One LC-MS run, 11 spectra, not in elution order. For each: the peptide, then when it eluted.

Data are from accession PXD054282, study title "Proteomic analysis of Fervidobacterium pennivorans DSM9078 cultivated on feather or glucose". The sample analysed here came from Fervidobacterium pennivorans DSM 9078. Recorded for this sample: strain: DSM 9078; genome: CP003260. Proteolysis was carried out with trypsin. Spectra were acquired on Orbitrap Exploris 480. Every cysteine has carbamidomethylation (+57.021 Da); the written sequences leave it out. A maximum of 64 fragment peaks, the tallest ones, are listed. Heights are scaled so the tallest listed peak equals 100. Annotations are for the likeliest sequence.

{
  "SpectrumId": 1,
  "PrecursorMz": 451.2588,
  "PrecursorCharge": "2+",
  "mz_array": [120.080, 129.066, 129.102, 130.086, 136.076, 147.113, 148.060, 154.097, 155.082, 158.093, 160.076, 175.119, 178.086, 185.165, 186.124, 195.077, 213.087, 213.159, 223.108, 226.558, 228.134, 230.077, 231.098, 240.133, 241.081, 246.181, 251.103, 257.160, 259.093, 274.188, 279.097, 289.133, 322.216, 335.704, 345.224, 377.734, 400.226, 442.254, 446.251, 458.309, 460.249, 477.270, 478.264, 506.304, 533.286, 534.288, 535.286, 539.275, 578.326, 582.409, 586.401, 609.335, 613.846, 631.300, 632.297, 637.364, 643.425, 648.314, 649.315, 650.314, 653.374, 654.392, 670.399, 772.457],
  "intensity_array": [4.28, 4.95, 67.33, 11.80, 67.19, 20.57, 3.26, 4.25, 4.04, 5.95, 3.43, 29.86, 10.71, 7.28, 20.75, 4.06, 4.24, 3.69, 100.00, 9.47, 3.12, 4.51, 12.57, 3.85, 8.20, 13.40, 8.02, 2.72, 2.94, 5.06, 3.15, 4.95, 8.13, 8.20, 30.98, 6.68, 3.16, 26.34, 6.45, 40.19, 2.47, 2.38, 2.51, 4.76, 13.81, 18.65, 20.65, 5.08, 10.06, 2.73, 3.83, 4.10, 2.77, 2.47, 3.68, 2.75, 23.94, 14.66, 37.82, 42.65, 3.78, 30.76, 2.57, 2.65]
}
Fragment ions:
| m/z | ion |
|---|---|
| 158.093 | y1-NH3+ |
| 175.119 | y1+ |
| 231.098 | a2+ |
| 241.081 | b2-H2O+ |
| 257.160 | y2-NH3+ |
| 259.093 | b2+ |
| 274.188 | y2+ |
| 322.216 | y6++ |
| 345.224 | y3+ |
| 377.734 | y7-H2O++ |
| 442.254 | precursor-H2O++ |
| 458.309 | y4+ |
| 586.401 | y5+ |
| 643.425 | y6+ |
Shortlist:
1) EEGKIAVR, confident, 99%
Retention time: 32.6 min

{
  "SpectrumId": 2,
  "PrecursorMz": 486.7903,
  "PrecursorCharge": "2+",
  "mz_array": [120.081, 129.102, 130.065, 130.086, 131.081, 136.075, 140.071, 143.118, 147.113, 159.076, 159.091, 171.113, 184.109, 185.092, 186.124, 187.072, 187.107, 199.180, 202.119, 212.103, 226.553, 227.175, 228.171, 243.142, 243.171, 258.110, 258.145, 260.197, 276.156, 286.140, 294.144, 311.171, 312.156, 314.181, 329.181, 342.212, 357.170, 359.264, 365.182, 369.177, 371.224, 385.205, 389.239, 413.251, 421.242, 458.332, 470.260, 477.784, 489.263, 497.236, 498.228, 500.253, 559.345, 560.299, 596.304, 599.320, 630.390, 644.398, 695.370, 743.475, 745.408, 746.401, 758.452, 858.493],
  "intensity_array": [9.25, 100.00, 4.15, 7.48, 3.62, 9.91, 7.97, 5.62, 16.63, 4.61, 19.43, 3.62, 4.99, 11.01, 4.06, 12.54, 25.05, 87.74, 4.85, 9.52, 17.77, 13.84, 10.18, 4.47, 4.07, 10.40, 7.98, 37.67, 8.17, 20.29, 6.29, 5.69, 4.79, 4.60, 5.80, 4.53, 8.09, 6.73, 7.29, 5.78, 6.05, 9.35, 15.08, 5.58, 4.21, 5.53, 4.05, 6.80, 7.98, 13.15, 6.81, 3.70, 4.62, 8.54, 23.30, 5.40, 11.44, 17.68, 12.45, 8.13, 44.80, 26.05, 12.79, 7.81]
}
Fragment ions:
| m/z | ion |
|---|---|
| 202.119 | a2+ |
| 212.103 | b2-H2O+ |
| 243.171 | y2-NH3+ |
| 258.145 | int. TVG |
| 260.197 | y2+ |
| 286.140 | int. VGE |
| 311.171 | b3-H2O+ |
| 312.156 | b3-NH3+ |
| 329.181 | b3+ |
| 359.264 | y3+ |
| 369.177 | b4-NH3+ |
| 385.205 | int. VGEV |
| 421.242 | b8++ |
| 458.332 | y4+ |
| 477.784 | precursor-H2O++ |
| 497.236 | b5-H2O+ |
| 596.304 | b6-H2O+ |
| 644.398 | y6+ |
| 695.370 | b7-H2O+ |
| 743.475 | y7+ |
Shortlist:
1) QTVGEVVKL, confident, 99%
Retention time: 50.5 min

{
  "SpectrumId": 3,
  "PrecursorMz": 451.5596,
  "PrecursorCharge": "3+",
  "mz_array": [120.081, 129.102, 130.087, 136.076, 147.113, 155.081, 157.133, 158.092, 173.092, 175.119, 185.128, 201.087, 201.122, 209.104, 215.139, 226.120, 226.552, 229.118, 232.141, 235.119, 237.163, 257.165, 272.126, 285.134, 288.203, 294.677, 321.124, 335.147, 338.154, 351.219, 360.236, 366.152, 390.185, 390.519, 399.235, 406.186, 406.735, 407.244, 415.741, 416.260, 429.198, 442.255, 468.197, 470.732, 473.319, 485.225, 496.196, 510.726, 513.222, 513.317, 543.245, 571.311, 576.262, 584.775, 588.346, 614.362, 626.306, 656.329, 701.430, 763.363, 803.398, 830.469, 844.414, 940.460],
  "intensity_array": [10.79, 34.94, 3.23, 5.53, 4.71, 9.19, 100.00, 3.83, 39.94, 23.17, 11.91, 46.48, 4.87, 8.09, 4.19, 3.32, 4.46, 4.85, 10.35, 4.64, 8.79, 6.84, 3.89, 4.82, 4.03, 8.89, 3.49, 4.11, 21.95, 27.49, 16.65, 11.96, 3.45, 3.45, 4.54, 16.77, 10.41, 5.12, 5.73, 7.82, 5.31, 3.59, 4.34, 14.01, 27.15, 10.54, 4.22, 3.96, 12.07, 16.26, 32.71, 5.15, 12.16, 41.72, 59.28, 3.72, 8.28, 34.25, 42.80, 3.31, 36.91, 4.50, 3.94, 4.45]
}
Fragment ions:
| m/z | ion |
|---|---|
| 120.081 | immonium F |
| 157.133 | a2+ |
| 158.092 | y1-NH3+ |
| 175.119 | y1+ |
| 185.128 | b2+ |
| 272.126 | y4++ |
| 335.147 | y2+ |
| 366.152 | int. GGNH |
| 390.185 | y10+++ |
| 390.519 | y10+++ M+1 |
| 406.186 | y3+ |
| 470.732 | y7++ |
| 543.245 | y4+ |
| 576.262 | y10-NH3++ |
| 584.775 | y10++ |
| 656.329 | y5+ |
| 803.398 | y6+ |
| 940.460 | y7+ |
Shortlist:
1) AIGGNHFIHACR, confident, 99%
Retention time: 22.1 min

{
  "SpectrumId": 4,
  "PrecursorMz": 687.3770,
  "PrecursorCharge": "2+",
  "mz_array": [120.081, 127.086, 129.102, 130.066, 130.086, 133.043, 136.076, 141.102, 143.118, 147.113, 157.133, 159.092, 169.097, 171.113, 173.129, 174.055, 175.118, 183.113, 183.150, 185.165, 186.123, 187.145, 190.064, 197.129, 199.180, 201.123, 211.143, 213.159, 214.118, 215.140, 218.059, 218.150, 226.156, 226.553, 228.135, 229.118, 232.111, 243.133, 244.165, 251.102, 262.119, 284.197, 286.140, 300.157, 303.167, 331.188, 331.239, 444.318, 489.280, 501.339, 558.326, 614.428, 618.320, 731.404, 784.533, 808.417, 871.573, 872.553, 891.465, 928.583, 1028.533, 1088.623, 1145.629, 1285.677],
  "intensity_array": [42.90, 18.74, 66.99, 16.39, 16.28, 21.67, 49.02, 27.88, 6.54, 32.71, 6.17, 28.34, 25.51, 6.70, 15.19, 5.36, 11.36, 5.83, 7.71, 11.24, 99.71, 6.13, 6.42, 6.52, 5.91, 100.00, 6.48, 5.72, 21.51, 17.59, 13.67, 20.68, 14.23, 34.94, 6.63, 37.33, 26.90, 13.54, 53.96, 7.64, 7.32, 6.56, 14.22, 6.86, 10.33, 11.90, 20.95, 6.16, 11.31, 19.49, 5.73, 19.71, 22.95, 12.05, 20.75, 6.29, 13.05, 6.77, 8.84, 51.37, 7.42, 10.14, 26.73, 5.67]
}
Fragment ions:
| m/z | ion |
|---|---|
| 129.102 | y1-H2O+ |
| 130.086 | y1-NH3+ |
| 133.043 | immonium C(cam) |
| 147.113 | y1+ |
| 201.123 | a2+ |
| 218.150 | y2+ |
| 229.118 | b2+ |
| 284.197 | int. GIL |
| 286.140 | b3+ |
| 331.239 | y3+ |
| 444.318 | y4+ |
| 501.339 | y5+ |
| 614.428 | y6+ |
| 784.533 | y8+ |
| 871.573 | y9+ |
| 928.583 | y10+ |
| 1088.623 | y11+ |
| 1145.629 | y12+ |
Shortlist:
1) DLGCGSGILGILAK, confident, 99%
Retention time: 95.1 min

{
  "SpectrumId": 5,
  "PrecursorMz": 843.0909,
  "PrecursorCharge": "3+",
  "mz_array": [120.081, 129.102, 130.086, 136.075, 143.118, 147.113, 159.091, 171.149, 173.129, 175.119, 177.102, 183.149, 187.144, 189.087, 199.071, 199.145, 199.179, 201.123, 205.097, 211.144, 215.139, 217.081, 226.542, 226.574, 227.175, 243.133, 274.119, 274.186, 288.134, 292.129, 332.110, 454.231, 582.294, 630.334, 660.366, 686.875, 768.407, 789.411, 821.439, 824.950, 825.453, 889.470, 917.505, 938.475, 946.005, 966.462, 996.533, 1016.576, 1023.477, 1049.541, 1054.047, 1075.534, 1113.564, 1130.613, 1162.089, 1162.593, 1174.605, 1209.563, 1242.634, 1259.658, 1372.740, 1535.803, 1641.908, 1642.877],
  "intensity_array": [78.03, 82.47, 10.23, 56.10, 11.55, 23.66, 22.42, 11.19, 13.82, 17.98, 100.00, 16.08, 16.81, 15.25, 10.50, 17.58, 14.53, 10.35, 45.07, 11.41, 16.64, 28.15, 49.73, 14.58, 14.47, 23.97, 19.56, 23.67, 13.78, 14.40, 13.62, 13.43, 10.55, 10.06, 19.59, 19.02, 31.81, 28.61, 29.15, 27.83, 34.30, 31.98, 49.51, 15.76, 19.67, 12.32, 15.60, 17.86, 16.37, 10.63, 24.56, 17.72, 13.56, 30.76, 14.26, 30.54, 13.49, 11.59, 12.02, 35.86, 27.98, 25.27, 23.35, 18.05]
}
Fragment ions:
| m/z | ion |
|---|---|
| 120.081 | immonium F |
| 136.075 | immonium Y |
| 175.119 | y1+ |
| 177.102 | a2+ |
| 187.144 | int. TL-CO |
| 189.087 | int. SE-CO |
| 199.071 | int. SE-H2O |
| 205.097 | b2+ |
| 215.139 | int. TL |
| 217.081 | int. SE |
| 243.133 | int. LE |
| 274.119 | b3-H2O+ |
| 274.186 | y2+ |
| 292.129 | b3+ |
| 332.110 | int. SED |
| 630.334 | y11++ |
| 660.366 | y6+ |
| 686.875 | y12++ |
| 768.407 | y13++ |
| 789.411 | y7+ |
| 824.950 | y14++ |
| 825.453 | y14++ M+1 |
| 889.470 | y15++ |
| 917.505 | y8+ |
| 946.005 | y16++ |
| 996.533 | y17++ |
| 1016.576 | y9+ |
| 1054.047 | y18++ |
| 1130.613 | y10+ |
| 1162.089 | y20++ |
| 1162.593 | y20++ M+1 |
| 1242.634 | y11-NH3+ |
| 1259.658 | y11+ |
| 1372.740 | y12+ |
| 1535.803 | y13+ |
Shortlist:
1) GFSEDTLELYLENVKESAVEVR, confident, 99%
Retention time: 96.0 min

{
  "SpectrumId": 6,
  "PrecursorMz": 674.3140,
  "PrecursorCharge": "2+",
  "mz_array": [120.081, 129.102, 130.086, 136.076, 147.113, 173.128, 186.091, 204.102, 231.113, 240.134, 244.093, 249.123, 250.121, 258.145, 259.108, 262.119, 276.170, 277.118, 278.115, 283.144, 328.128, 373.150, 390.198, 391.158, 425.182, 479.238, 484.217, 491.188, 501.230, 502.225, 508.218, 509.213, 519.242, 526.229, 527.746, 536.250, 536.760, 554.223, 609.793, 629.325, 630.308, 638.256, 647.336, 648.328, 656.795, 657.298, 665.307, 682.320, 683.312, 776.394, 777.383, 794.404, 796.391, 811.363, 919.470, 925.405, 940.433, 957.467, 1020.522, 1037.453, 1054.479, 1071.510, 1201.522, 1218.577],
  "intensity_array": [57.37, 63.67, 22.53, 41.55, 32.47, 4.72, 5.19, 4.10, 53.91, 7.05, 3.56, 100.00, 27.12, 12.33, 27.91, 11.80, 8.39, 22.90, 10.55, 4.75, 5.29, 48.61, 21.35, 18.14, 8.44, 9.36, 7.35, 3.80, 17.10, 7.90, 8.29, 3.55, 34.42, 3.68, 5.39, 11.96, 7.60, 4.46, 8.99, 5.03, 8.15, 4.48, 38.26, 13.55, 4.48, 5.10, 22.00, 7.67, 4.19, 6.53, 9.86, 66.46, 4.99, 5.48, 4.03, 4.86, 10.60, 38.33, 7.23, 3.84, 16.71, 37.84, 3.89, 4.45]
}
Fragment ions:
| m/z | ion |
|---|---|
| 120.081 | immonium F |
| 129.102 | y1-H2O+ |
| 130.086 | y1-NH3+ |
| 136.076 | immonium Y |
| 147.113 | y1+ |
| 244.093 | int. EN |
| 249.123 | a2+ |
| 250.121 | int. NY-CO |
| 258.145 | y2-H2O+ |
| 259.108 | b2-H2O+ |
| 262.119 | int. FN |
| 276.170 | int. FK |
| 277.118 | b2+ |
| 278.115 | int. NY |
| 373.150 | b3-H2O+ |
| 390.198 | y3+ |
| 391.158 | b3+ |
| 425.182 | int. FNY |
| 479.238 | y7++ |
| 501.230 | y4-H2O+ |
| 519.242 | y4+ |
| 526.229 | a4+ |
| 527.746 | y8-NH3++ |
| 554.223 | b4+ |
| 609.793 | y9++ |
| 629.325 | y5-H2O+ |
| 630.308 | y5-NH3+ |
| 647.336 | y5+ |
| 665.307 | precursor-H2O++ |
| 776.394 | y6-H2O+ |
| 777.383 | y6-NH3+ |
| 794.404 | y6+ |
| 957.467 | y7+ |
| 1071.510 | y8+ |
| 1201.522 | b9+ |
| 1218.577 | y9+ |
Shortlist:
1) EFNYFKENEK, confident, 99%
Retention time: 39.8 min

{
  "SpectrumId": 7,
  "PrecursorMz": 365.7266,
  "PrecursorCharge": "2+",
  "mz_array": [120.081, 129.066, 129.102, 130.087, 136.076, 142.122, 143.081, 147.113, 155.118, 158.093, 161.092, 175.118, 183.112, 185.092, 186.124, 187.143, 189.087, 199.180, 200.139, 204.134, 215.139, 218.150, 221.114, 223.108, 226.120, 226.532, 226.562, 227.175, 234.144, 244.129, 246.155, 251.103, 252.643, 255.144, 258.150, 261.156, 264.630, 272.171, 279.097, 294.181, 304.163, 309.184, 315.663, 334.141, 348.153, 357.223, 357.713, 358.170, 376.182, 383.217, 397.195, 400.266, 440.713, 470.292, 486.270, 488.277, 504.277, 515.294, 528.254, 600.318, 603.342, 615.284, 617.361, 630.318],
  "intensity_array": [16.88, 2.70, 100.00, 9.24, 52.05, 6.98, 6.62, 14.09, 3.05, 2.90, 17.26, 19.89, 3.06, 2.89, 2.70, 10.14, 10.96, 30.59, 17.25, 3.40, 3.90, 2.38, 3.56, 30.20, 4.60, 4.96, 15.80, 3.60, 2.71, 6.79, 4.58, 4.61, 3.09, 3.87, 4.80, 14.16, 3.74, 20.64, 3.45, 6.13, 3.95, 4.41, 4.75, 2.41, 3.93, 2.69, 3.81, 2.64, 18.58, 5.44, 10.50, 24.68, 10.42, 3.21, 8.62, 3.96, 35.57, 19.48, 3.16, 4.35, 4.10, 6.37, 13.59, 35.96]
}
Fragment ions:
| m/z | ion |
|---|---|
| 129.102 | y1-H2O+ |
| 130.087 | y1-NH3+ |
| 147.113 | y1+ |
| 186.124 | y2-H2O+ |
| 199.180 | a2+ |
| 204.134 | y2+ |
| 227.175 | b2+ |
| 244.129 | y3-NH3+ |
| 252.643 | y5++ |
| 261.156 | y3+ |
| 309.184 | y6++ |
| 358.170 | y4-H2O+ |
| 376.182 | y4+ |
| 470.292 | b4+ |
| 486.270 | y5-H2O+ |
| 504.277 | y5+ |
| 617.361 | y6+ |
Shortlist:
1) LIKDGGK, confident, 99%
Retention time: 15.6 min

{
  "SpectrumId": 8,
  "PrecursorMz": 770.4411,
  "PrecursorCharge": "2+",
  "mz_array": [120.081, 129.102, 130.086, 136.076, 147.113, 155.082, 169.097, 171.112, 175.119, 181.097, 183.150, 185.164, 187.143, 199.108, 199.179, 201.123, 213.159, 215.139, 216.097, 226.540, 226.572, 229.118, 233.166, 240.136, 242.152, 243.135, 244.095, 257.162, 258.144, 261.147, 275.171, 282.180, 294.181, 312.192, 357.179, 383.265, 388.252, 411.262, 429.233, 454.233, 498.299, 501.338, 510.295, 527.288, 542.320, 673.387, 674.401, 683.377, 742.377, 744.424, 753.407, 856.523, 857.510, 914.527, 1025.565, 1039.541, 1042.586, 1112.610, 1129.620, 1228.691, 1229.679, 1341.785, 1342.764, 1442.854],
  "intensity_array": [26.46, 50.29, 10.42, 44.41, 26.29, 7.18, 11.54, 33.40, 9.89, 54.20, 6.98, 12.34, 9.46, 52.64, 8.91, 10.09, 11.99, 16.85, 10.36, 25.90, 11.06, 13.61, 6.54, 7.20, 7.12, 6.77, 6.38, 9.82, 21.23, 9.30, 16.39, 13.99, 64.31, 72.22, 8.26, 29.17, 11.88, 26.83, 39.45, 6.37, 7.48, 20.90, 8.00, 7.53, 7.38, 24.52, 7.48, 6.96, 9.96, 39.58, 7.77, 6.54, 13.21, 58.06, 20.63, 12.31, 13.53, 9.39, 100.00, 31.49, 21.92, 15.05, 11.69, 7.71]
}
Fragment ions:
| m/z | ion |
|---|---|
| 129.102 | y1-H2O+ |
| 130.086 | y1-NH3+ |
| 147.113 | y1+ |
| 171.112 | a2+ |
| 181.097 | b2-H2O+ |
| 185.164 | int. LV-CO |
| 187.143 | int. TL-CO |
| 199.108 | b2+ |
| 201.123 | int. DL-CO |
| 213.159 | int. LV |
| 215.139 | int. TL |
| 216.097 | int. SQ |
| 229.118 | int. DL |
| 242.152 | int. LQ |
| 244.095 | int. AGD |
| 257.162 | y2-H2O+ |
| 258.144 | y2-NH3+ |
| 275.171 | y2+ |
| 294.181 | b3-H2O+ |
| 312.192 | b3+ |
| 357.179 | int. IAGD |
| 383.265 | a4+ |
| 388.252 | y3+ |
| 411.262 | b4+ |
| 501.338 | y4+ |
| 673.387 | y6+ |
| 683.377 | b7+ |
| 744.424 | y7+ |
| 857.510 | y8+ |
| 914.527 | y9+ |
| 1025.565 | y10-NH3+ |
| 1039.541 | b11+ |
| 1042.586 | y10+ |
| 1129.620 | y11+ |
| 1228.691 | y12+ |
| 1341.785 | y13+ |
Shortlist:
1) PTLVSQGIAGDLLQK, confident, 99%
Retention time: 74.9 min

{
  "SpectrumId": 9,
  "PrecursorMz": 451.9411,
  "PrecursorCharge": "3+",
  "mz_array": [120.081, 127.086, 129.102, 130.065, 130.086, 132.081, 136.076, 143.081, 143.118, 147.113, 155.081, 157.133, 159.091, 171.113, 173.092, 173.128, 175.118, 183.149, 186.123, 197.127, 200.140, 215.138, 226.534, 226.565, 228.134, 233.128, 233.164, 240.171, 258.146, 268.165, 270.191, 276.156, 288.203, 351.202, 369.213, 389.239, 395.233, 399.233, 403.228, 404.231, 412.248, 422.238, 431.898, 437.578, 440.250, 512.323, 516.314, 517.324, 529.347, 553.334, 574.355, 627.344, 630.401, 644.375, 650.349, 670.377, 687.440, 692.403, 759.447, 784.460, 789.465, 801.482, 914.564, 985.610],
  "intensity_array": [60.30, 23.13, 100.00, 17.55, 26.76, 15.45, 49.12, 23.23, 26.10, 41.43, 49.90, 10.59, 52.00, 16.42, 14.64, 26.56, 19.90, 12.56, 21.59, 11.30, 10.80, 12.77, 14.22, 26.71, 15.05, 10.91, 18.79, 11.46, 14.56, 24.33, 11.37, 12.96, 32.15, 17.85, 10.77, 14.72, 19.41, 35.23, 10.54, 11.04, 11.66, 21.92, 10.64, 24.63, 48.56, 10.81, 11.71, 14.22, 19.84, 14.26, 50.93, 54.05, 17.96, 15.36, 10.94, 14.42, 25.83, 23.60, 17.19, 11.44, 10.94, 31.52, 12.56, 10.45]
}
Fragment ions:
| m/z | ion |
|---|---|
| 127.086 | a2+ |
| 129.102 | y1-H2O+ |
| 130.086 | y1-NH3+ |
| 147.113 | y1+ |
| 155.081 | b2+ |
| 240.171 | a3+ |
| 258.146 | y2-H2O+ |
| 268.165 | b3+ |
| 276.156 | y2+ |
| 351.202 | b4-H2O+ |
| 369.213 | b4+ |
| 389.239 | y3+ |
| 422.238 | b5-H2O+ |
| 440.250 | b5+ |
| 553.334 | b6+ |
| 574.355 | y5+ |
| 650.349 | b7-NH3+ |
| 687.440 | y6+ |
| 784.460 | y7-NH3+ |
| 801.482 | y7+ |
| 914.564 | y8+ |
| 985.610 | y9+ |
Shortlist:
1) PGITALNLGKIEK, confident, 99%
Retention time: 55.5 min

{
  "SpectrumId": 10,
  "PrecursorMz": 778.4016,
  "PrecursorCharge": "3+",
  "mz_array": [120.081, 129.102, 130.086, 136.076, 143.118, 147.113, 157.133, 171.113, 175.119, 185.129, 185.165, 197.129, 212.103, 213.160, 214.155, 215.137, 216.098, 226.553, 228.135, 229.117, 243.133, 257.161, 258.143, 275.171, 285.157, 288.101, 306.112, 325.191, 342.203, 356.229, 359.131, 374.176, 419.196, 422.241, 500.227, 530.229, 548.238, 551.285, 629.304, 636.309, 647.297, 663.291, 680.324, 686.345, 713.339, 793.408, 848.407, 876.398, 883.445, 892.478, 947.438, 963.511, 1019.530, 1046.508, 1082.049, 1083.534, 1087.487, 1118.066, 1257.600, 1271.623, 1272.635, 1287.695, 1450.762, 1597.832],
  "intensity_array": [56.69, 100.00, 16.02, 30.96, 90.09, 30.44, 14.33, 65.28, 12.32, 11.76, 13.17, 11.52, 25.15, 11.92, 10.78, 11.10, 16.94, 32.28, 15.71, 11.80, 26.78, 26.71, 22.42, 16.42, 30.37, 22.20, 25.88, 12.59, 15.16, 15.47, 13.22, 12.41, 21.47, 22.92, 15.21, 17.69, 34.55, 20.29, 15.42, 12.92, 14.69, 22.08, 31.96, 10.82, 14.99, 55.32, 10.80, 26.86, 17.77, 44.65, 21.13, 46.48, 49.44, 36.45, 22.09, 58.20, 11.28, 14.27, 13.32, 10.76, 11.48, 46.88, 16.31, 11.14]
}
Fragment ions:
| m/z | ion |
|---|---|
| 120.081 | immonium F |
| 129.102 | y1-H2O+ |
| 130.086 | y1-NH3+ |
| 136.076 | immonium Y |
| 143.118 | a2+ |
| 147.113 | y1+ |
| 157.133 | int. LA-CO |
| 171.113 | b2+ |
| 185.129 | int. LA |
| 185.165 | int. VL-CO |
| 212.103 | int. PN |
| 213.160 | int. VL |
| 215.137 | int. LE-CO |
| 216.098 | int. TGG |
| 228.135 | b3+ |
| 243.133 | int. LE |
| 257.161 | y2-H2O+ |
| 258.143 | y2-NH3+ |
| 275.171 | y2+ |
| 285.157 | b4+ |
| 342.203 | int. VLE |
| 422.241 | y3+ |
| 551.285 | y4+ |
| 629.304 | b13++ |
| 663.291 | y5-NH3+ |
| 680.324 | y5+ |
| 793.408 | y6+ |
| 883.445 | b10+ |
| 892.478 | y7+ |
| 963.511 | y8+ |
| 1046.508 | b11+ |
| 1082.049 | y20++ |
| 1257.600 | b13+ |
| 1287.695 | y11+ |
| 1450.762 | y12+ |
| 1597.832 | y13+ |
Shortlist:
1) VAGGVTGGHFYPNLAVLEEFQK, confident, 99%
Retention time: 85.4 min

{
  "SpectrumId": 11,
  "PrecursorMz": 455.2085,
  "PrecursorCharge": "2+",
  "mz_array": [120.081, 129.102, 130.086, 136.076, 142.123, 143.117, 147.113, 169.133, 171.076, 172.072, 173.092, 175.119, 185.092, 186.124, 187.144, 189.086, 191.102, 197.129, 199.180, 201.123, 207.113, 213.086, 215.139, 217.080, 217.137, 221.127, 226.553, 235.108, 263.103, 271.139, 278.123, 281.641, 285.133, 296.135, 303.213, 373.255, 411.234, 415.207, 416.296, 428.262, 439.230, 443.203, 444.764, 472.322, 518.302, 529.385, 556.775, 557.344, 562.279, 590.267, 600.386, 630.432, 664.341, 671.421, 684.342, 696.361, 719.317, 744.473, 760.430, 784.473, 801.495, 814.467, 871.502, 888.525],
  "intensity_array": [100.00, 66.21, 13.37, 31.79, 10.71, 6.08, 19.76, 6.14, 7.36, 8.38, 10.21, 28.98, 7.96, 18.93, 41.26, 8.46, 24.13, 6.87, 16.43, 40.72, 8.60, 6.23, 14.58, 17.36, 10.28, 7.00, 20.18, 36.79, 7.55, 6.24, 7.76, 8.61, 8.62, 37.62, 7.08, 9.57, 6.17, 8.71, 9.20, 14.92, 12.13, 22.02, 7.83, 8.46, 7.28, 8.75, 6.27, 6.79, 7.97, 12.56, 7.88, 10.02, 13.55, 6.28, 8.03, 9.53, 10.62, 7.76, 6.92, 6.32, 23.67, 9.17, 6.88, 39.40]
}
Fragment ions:
| m/z | ion |
|---|---|
| 120.081 | immonium F |
| 173.092 | y2-H2O+ |
| 191.102 | y2+ |
| 278.123 | b3-H2O+ |
| 296.135 | b3+ |
| 415.207 | a4+ |
| 443.203 | b4+ |
| 562.279 | a5+ |
| 590.267 | b5+ |
| 719.317 | b6+ |
Shortlist:
1) SAHFFETA, fairly confident, 90%
Retention time: 42.5 min